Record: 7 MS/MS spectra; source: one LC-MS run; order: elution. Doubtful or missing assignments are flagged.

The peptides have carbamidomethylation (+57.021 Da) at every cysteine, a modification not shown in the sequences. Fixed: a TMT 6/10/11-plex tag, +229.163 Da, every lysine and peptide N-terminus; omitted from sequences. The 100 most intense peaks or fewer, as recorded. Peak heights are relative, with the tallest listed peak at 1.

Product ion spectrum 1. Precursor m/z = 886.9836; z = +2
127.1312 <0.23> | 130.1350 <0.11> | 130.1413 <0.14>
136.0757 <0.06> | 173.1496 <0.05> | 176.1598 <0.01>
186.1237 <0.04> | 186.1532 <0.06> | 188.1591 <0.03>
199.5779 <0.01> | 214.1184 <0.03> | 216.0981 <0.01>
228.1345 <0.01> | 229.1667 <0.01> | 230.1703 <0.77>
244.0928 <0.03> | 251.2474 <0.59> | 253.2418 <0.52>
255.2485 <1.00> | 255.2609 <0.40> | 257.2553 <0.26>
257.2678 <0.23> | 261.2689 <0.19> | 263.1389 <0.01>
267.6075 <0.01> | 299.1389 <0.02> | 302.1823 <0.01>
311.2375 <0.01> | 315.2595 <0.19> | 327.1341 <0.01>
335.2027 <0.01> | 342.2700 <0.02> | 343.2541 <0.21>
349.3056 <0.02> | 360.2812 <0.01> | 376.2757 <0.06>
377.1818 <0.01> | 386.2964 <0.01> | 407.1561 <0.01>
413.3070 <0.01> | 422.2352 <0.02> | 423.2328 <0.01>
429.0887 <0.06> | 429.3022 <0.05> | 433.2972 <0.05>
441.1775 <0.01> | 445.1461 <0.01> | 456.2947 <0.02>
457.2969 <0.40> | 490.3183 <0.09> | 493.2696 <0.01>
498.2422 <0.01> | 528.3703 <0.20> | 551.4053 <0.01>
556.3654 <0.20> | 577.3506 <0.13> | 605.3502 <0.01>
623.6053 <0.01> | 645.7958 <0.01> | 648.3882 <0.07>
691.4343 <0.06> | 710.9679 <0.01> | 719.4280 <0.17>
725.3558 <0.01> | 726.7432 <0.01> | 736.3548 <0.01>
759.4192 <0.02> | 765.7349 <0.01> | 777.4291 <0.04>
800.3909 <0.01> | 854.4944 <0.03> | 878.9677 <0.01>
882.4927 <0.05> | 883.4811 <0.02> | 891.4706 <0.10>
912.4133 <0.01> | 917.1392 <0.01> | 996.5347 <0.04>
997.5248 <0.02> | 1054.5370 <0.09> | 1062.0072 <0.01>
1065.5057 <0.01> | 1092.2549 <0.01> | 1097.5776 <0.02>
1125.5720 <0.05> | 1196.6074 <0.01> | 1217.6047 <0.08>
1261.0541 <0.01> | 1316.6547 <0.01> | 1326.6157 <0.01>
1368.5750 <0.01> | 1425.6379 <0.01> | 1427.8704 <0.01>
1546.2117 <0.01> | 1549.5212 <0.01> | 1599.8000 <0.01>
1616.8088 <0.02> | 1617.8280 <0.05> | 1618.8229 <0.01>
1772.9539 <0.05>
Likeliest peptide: INVYYNEASGGK, almost certain, 99%
Cleavages seen: 11 of 11
Neutral mass: 1771.953 Da
Residues whose order the peaks leave open: none
Labelled peaks: 127.1312 (tag reporter); 130.1350 (tag reporter); 130.1413 (tag reporter); 136.0757 (immonium Y); 216.0981 (internal ASG); 230.1703 (intact tag); 315.2595 (a1); 343.2541 (b1); 376.2757 (y1); 377.1818 (internal NVY); 407.1561 (internal YNE); 429.3022 (a2); 433.2972 (y2); 441.1775 (internal YYN); 457.2969 (b2); 490.3183 (y3); 528.3703 (a3); 556.3654 (b3); 577.3506 (y4); 648.3882 (y5); 691.4343 (a4); 719.4280 (b4); 759.4192 (y6-H2O); 777.4291 (y6); 854.4944 (a5); 882.4927 (b5); 891.4706 (y7); 996.5347 (b6); 1054.5370 (y8); 1097.5776 (a7); 1125.5720 (b7); 1196.6074 (b8); 1217.6047 (y9); 1772.9539 (p)

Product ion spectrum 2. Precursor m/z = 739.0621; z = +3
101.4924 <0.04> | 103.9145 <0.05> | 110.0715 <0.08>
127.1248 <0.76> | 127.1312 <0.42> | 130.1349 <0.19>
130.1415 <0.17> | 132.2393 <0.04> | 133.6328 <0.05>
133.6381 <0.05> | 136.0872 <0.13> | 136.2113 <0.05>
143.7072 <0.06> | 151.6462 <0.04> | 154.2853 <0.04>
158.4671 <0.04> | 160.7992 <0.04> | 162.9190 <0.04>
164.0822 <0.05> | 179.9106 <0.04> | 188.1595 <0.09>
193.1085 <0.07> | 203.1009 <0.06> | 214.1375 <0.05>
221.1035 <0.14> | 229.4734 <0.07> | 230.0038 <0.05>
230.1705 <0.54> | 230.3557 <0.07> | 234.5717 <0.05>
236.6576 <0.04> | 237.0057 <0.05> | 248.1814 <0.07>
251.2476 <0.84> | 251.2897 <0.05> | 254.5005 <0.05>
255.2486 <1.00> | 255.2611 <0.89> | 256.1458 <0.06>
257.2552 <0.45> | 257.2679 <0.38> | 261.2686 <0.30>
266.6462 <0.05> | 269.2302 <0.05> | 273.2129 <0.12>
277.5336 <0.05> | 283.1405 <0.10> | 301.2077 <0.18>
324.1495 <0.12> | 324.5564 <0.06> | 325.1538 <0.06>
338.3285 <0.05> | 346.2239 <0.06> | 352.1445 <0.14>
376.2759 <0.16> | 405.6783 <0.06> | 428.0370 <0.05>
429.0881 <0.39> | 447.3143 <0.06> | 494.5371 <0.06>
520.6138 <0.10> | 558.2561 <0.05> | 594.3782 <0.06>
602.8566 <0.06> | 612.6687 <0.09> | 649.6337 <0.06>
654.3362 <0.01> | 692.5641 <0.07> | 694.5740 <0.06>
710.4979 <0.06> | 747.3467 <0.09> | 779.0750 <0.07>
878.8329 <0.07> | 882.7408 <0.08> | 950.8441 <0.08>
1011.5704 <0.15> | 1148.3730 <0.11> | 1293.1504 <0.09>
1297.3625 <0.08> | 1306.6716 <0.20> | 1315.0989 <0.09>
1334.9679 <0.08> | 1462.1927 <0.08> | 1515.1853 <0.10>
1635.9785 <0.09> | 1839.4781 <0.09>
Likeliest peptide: AMAEDKSDEWFAK, highly likely, 90%
Cleavages seen: 6 of 12
Organism: Cyprinodon variegatus
Neutral mass: 2214.164 Da
Residues whose order the peaks leave open: M2-D5, K6-D8, E9-W10
Labelled peaks: 127.1248 (tag reporter); 127.1312 (tag reporter); 130.1349 (tag reporter); 130.1415 (tag reporter); 230.1705 (intact tag); 273.2129 (a1); 301.2077 (b1); 376.2759 (y1); 447.3143 (y2); 594.3782 (y3); 747.3467 (b5); 1306.6716 (b8)

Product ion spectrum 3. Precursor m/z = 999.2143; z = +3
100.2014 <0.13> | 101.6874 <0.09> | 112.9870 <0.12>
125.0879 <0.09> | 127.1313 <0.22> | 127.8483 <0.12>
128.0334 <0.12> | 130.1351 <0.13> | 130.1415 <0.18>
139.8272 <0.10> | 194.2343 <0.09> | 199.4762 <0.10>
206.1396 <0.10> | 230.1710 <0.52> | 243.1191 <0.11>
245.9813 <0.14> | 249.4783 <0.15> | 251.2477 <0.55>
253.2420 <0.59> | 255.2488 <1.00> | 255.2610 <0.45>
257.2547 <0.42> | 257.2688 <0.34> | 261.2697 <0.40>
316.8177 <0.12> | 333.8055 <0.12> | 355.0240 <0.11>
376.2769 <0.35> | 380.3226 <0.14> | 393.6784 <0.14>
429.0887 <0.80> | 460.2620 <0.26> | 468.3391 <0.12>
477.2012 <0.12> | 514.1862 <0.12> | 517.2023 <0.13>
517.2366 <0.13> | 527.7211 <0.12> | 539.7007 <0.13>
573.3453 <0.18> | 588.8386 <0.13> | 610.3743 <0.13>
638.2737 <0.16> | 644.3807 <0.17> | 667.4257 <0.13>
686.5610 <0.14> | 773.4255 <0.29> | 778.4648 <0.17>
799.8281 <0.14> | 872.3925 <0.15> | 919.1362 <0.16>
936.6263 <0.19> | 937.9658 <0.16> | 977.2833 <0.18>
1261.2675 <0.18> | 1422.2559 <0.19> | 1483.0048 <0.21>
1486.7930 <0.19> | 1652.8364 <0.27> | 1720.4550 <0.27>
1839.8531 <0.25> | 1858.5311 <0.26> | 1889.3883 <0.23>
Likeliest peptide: TELAEPIAVRPTSETVMYPAYAK, highly likely, 90%
Cleavages seen: 7 of 22
Organism: Cyprinodon variegatus
Neutral mass: 2994.621 Da
Residues whose order the peaks leave open: T1-E2, P6-Y18, P19-A20, Y21-A22
Labelled peaks: 127.1313 (tag reporter); 130.1351 (tag reporter); 130.1415 (tag reporter); 230.1710 (intact tag); 376.2769 (y1); 460.2620 (b2); 573.3453 (b3); 610.3743 (y3); 644.3807 (b4); 773.4255 (b5); 778.4648 (y5)

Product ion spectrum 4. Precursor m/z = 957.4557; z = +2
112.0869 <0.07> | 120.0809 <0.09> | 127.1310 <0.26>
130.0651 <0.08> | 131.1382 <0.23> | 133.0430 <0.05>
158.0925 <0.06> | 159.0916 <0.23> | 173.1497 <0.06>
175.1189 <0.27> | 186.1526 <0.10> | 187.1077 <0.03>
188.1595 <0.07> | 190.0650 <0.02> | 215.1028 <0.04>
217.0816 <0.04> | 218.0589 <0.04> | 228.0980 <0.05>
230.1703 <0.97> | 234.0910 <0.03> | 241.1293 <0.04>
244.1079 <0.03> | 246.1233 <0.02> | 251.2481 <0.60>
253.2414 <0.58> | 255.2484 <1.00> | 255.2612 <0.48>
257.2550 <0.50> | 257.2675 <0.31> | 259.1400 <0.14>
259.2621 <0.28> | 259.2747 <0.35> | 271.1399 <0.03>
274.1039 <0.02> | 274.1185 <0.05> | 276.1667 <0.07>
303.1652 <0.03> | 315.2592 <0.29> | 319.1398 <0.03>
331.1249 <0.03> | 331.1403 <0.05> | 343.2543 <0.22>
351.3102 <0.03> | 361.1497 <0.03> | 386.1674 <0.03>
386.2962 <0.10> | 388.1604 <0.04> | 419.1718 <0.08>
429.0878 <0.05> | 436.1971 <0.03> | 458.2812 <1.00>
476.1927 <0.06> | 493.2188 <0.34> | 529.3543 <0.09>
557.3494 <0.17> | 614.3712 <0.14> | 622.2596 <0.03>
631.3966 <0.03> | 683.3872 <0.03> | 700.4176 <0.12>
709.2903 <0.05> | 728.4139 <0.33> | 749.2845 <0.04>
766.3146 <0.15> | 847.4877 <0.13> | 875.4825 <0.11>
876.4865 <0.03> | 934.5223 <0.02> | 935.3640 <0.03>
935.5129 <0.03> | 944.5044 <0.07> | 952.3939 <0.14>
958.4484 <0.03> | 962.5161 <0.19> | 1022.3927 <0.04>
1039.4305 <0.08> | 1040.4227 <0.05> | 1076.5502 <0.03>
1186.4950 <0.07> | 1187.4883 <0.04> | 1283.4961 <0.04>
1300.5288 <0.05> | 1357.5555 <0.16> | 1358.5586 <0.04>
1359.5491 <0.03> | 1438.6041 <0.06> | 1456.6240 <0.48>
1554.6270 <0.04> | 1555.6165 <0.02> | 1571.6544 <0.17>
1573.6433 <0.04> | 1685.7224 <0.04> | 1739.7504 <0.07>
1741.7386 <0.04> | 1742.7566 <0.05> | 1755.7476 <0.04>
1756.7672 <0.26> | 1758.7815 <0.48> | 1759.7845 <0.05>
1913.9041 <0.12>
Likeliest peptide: LDVGNFSWGSEGCTR, almost certain, 99%
Cleavages seen: 14 of 14
Organism: Cyprinodon variegatus
Neutral mass: 1912.897 Da
Residues whose order the peaks leave open: none
Labelled peaks: 112.0869 (immonium R-NH3); 120.0809 (immonium F); 127.1310 (tag reporter); 131.1382 (tag reporter); 133.0430 (immonium C(cam)); 158.0925 (y1-NH3); 159.0916 (immonium W); 175.1189 (y1); 187.1077 (internal DV-CO); 190.0650 (internal GC-CO); 215.1028 (internal DV); 217.0816 (internal SE); 218.0589 (internal GC); 230.1703 (intact tag); 244.1079 (internal WG); 246.1233 (internal SW-CO); 259.1400 (y2-NH3); 271.1399 (internal VGN); 274.1039 (internal GSE); 274.1185 (internal SW); 276.1667 (y2); 315.2592 (a1); 319.1398 (internal GNF); 331.1249 (internal GSEG); 331.1403 (internal SWG); 343.2543 (b1); 386.1674 (internal DVGN); 419.1718 (y3-NH3); 436.1971 (y3); 458.2812 (b2); 476.1927 (y4-NH3); 493.2188 (y4); 529.3543 (a3); 557.3494 (b3); 614.3712 (b4); 622.2596 (y5); 700.4176 (a5); 709.2903 (y6); 728.4139 (b5); 749.2845 (y7-NH3); 766.3146 (y7); 847.4877 (a6); 875.4825 (b6); 876.4865 (b6+i); 934.5223 (a7); 935.3640 (y8-NH3); 944.5044 (b7-H2O); 952.3939 (y8); 962.5161 (b7); 1022.3927 (y9-NH3); 1039.4305 (y9); 1186.4950 (y10); 1187.4883 (y10+i); 1300.5288 (y11); 1357.5555 (y12); 1358.5586 (y12+i); 1438.6041 (y13-H2O); 1456.6240 (y13); 1554.6270 (y14-NH3); 1571.6544 (y14); 1913.9041 (p)

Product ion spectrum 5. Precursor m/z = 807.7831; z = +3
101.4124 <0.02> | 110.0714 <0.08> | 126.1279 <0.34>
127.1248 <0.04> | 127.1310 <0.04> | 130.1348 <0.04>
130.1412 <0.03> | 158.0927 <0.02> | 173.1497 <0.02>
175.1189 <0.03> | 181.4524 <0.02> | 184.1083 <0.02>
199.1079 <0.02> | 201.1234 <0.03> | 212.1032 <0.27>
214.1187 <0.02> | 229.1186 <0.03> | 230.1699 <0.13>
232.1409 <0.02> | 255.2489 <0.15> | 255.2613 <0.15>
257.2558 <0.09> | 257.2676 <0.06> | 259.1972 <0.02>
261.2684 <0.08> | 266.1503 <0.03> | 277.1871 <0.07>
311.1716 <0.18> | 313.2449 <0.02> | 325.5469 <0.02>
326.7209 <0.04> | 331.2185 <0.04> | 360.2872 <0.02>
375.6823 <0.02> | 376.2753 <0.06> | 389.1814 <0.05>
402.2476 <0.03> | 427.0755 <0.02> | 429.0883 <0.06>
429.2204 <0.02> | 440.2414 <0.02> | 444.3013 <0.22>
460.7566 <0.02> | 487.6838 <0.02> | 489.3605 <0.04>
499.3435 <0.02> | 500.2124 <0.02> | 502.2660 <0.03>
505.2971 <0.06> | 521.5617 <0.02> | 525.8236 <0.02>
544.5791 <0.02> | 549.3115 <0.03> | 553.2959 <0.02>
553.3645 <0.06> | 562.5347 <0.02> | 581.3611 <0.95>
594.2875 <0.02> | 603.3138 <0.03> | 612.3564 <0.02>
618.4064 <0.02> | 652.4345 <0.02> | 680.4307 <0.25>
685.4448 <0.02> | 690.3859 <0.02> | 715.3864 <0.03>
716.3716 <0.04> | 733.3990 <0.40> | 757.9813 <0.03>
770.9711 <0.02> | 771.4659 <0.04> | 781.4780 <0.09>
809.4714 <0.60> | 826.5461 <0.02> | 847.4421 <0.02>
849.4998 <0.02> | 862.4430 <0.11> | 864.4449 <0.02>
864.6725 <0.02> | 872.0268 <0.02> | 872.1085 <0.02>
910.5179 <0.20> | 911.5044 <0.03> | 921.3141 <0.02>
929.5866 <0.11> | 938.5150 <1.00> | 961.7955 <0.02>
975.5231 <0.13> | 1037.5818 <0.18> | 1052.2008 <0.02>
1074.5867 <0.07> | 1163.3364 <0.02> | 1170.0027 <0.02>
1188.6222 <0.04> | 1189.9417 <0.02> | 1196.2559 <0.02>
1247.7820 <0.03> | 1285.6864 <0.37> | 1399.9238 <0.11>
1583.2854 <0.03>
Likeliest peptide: TLHVEEVVPNVIEPSFGIGR, almost certain, 99%
Cleavages seen: 17 of 19
Organism: Cyprinodon variegatus
Neutral mass: 2420.327 Da
Residues whose order the peaks leave open: P14-S15, G17-I18
Labelled peaks: 110.0714 (immonium H); 126.1279 (tag reporter); 127.1248 (tag reporter); 127.1310 (tag reporter); 130.1348 (tag reporter); 130.1412 (tag reporter); 158.0927 (y1-NH3); 175.1189 (y1); 184.1083 (internal PN-CO); 201.1234 (internal VE-CO); 212.1032 (internal PN); 214.1187 (internal NV); 229.1186 (internal VE); 230.1699 (intact tag); 232.1409 (y2); 311.1716 (internal VPN); 331.2185 (b1); 389.1814 (internal PSFG); 402.2476 (y4); 444.3013 (b2); 460.7566 (b6-H2O(2+)); 502.2660 (internal PSFGI); 549.3115 (y5); 553.2959 (internal PNVIE); 553.3645 (a3); 581.3611 (b3); 652.4345 (a4); 680.4307 (b4); 715.3864 (y7-H2O); 716.3716 (y7-NH3); 733.3990 (y7); 781.4780 (a5); 809.4714 (b5); 862.4430 (y8); 910.5179 (a6); 938.5150 (b6); 975.5231 (y9); 1037.5818 (b7); 1074.5867 (y10); 1188.6222 (y11); 1285.6864 (y12)

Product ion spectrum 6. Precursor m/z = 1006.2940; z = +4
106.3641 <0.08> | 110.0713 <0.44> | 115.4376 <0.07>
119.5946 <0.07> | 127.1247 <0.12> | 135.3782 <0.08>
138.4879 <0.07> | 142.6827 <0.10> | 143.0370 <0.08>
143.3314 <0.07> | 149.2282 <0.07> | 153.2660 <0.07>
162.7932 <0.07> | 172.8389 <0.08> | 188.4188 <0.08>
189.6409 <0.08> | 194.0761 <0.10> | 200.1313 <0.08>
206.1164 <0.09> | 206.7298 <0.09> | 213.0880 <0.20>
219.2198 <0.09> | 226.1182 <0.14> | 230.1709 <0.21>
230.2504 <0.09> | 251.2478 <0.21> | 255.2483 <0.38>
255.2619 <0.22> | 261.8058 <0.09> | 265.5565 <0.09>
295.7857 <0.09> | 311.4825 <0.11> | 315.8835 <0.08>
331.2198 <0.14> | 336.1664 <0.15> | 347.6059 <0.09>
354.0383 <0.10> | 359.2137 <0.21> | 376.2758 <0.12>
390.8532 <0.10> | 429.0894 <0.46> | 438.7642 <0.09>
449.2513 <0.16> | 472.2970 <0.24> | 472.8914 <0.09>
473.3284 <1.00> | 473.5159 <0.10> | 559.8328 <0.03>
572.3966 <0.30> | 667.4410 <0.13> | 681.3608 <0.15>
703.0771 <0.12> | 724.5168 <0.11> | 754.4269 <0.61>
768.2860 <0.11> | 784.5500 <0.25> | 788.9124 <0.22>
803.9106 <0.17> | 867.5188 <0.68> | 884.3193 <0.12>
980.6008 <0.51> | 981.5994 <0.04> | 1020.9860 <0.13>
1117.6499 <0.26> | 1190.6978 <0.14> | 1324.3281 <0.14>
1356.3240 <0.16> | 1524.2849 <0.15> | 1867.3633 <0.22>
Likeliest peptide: EIPANLIHEDDQCVAFPDISPQAPTHILVVPK, highly likely, 90%
Cleavages seen: 11 of 31
Organism: Cyprinodon variegatus
Neutral mass: 4021.147 Da
Residues whose order the peaks leave open: P3-N5, E9-D10, D11-I27, L28-V29
Labelled peaks: 110.0713 (immonium H); 127.1247 (tag reporter); 213.0880 (internal PD); 226.1182 (internal PQ); 230.1709 (intact tag); 331.2198 (a1); 336.1664 (internal PTH); 359.2137 (b1); 376.2758 (y1); 449.2513 (internal PTHI); 472.2970 (b2); 473.3284 (y2); 572.3966 (y3); 681.3608 (b10(2+)); 754.4269 (b5); 784.5500 (y5); 867.5188 (b6); 980.6008 (b7); 981.5994 (b7+i); 1117.6499 (b8)

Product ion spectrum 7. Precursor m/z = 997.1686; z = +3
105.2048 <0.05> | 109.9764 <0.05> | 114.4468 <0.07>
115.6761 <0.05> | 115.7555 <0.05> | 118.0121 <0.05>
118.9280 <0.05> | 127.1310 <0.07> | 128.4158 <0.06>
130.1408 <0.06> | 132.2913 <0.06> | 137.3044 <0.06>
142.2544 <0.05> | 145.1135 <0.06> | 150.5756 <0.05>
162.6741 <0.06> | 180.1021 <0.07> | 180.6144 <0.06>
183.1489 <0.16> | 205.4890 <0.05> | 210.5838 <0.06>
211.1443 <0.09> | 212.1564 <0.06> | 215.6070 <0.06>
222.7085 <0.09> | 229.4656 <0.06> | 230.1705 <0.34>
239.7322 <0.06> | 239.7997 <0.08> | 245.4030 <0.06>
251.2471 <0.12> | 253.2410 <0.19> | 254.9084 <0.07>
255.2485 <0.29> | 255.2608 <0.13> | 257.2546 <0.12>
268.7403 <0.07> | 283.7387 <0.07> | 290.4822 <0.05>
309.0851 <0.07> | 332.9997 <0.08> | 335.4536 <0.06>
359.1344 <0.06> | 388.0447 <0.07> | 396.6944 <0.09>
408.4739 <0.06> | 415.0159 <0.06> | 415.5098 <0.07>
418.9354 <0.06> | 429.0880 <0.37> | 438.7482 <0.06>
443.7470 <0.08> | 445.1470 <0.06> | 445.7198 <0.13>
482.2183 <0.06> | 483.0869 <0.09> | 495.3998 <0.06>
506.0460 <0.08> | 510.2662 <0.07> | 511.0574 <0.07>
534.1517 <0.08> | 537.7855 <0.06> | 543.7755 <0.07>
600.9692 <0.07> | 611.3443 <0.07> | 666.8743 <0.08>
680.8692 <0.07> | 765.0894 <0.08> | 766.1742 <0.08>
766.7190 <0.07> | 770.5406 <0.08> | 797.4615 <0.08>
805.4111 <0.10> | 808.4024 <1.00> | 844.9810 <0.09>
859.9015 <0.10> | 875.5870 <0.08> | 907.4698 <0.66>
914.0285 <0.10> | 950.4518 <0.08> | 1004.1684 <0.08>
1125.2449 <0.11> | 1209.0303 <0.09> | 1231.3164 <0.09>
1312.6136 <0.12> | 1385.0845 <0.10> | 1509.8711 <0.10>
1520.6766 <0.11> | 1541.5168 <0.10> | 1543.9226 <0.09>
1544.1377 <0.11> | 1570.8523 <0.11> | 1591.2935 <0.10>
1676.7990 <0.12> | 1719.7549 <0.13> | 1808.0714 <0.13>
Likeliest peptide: TFNTDVPLVLM[+15.9949]NSFNTDEDTNK, about even, 60%
Neutral mass: 2988.484 Da
Labelled peaks: 127.1310 (tag reporter); 130.1408 (tag reporter); 230.1705 (intact tag); 808.4024 (b5); 907.4698 (b6); 950.4518 (y6); 1312.6136 (y9)

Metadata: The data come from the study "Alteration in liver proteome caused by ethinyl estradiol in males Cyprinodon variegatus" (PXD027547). The sample analysed here came from Cyprinodon variegatus. Recorded for this sample: run type: fraction series; material: liver; sex: male; TMT mix: 5 ethinyl estradiol 100 ng/L pools and 5 solvent control (DMSO) pools; time: 7 days exposure. The peptides result from digestion with trypsin. Instrument used: LTQ Orbitrap Elite.